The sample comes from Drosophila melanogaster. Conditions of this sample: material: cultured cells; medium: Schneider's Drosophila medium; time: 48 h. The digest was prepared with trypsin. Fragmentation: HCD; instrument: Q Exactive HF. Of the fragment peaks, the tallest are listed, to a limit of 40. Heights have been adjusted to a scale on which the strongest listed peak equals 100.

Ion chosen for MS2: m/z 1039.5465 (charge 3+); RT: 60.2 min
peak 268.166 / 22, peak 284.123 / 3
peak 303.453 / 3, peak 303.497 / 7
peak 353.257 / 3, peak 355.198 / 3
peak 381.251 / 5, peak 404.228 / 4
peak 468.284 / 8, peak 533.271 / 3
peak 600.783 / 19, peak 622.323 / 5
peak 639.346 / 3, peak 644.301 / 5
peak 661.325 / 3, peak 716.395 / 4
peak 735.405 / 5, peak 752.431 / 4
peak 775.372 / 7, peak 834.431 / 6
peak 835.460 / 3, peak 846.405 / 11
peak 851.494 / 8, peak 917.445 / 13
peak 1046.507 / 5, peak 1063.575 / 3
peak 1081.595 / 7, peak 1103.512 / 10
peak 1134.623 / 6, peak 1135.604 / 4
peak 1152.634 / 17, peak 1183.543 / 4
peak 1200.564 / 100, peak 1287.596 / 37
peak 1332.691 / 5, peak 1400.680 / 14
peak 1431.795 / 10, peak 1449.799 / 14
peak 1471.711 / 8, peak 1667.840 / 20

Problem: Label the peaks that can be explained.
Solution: int. PVA (268.166), int. PGE (284.123), b4 (355.198), int. PVAL (381.251), y4 (404.228), int. PVALS (468.284), y5 (533.271), y12(2+) (600.783), b7-NH3 (622.323), b7 (639.346), y13(2+) (644.301), y6 (661.325), b8-NH3 (735.405), b8 (752.431), y7 (775.372), y17(2+) (834.431), y8 (846.405), b9 (851.494), y9 (917.445), y10 (1046.507), b11-H2O (1063.575), b11 (1081.595), y11 (1103.512), b12-H2O (1134.623), b12-NH3 (1135.604), b12 (1152.634), y12-NH3 (1183.543), y12 (1200.564), y13 (1287.596), y14 (1400.680), b15-H2O (1431.795), b15 (1449.799), y15 (1471.711), y17 (1667.840)

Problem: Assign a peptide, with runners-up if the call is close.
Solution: LGSPVANLVTEAPTVPVALSPGEAANQEASAR, probability 99%

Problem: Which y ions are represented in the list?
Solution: y4, y5, y6, y7, y8, y9, y10, y11, y12, y13, y14, y15 and y17.

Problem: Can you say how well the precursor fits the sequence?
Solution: The theoretical m/z is 1039.5456, which gives an error of +0.9 ppm.